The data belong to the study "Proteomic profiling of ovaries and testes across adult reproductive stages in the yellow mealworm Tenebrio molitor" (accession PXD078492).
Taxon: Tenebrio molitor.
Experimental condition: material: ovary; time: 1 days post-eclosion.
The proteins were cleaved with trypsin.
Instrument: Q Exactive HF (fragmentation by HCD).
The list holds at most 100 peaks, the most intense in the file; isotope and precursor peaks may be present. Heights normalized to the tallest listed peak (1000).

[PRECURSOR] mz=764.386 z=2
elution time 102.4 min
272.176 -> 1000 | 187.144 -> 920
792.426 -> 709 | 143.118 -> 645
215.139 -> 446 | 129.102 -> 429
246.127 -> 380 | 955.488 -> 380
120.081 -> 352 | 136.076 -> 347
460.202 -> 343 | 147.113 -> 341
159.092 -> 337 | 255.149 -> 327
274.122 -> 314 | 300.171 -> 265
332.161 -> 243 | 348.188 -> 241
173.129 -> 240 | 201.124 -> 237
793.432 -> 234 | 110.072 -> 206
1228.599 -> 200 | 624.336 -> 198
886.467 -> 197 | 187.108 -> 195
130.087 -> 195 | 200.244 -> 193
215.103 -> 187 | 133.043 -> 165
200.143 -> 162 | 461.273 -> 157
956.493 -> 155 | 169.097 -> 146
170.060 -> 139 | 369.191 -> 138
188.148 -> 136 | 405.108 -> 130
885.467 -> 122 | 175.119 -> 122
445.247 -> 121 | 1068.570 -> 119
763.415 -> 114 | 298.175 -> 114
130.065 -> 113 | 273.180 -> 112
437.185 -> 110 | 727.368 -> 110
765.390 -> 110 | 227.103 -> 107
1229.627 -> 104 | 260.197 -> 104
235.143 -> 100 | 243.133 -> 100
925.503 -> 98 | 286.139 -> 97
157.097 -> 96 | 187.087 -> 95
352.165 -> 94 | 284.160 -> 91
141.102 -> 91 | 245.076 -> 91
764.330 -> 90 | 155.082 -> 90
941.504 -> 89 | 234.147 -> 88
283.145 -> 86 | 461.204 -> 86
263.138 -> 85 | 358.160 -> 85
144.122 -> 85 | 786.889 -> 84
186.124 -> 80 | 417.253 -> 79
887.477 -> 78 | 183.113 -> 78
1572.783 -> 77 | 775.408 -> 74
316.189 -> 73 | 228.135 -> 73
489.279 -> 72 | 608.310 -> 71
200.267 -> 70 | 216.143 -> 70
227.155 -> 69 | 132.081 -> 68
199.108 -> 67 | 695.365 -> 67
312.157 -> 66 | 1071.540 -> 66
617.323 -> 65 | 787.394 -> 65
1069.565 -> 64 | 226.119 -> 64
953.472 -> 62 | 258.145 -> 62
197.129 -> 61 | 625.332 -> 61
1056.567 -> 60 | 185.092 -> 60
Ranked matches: {"WIC(+57.02)IYPAYINSK": "confident"}
Molecular formula: C73H106N16O18S
Theoretical neutral mass: 1526.7592 Da
Cleavages seen: 9 of 11
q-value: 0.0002
From protein: Signal recognition particle 19 kDa protein (GEV33_004841, A0A8J6HMJ5)
Species: Tenebrio molitor
Ions assigned: 272.18 = a2, 792.43 = y7, 129.10 = y1-H2O, 955.49 = y8, 136.08 = imm Y, 460.20 = b3, 147.11 = y1, 159.09 = imm W, 300.17 = b2, 332.16 = int. YPA, 348.19 = y3, 793.43 = y7 13C, 1228.60 = y10, 624.34 = y5, 130.09 = y1-NH3, 133.04 = imm C(cam), 461.27 = y4, 956.49 = y8 13C, 445.25 = int. IYPA, 1068.57 = y9, 273.18 = a2 13C, 437.19 = int. C(+57.02)IY, 234.15 = y2, 461.20 = b3 13C, 1069.57 = y9 13C